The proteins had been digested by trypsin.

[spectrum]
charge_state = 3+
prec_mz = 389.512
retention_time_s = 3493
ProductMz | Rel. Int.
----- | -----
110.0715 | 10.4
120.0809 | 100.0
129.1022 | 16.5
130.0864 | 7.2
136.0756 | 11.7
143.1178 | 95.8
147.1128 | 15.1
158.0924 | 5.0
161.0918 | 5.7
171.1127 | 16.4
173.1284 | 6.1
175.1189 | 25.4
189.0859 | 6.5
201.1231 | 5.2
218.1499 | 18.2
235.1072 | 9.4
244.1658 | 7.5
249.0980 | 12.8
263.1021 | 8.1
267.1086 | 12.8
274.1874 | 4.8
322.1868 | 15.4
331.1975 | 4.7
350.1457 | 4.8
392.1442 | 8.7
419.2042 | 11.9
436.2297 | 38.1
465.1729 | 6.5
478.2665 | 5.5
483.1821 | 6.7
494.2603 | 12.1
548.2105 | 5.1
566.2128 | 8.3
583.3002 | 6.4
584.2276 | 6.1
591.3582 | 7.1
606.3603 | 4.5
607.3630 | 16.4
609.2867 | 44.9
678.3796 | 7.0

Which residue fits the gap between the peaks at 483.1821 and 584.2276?
The spacing comes out at 101.0455. That corresponds to threonine (T), residue mass 101.0477.

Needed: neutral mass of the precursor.
The value is 1165.514 Da, the product of (m/z − 1.00728) and 3.

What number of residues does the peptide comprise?
Residues: 9.

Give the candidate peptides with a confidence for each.
EHTDTFNFR
Match probability: 99%
Other candidates: nothing close

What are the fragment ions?
Imm-H: 110.0715
Imm-F: 120.0809
y1-NH3: 158.0924
y1: 175.1189
b2-H2O: 249.0980
b2: 267.1086
y2: 322.1868
b3-H2O: 350.1457
y3-NH3: 419.2042
y3: 436.2297
b4-H2O: 465.1729
b4: 483.1821
y4: 583.3002
b5: 584.2276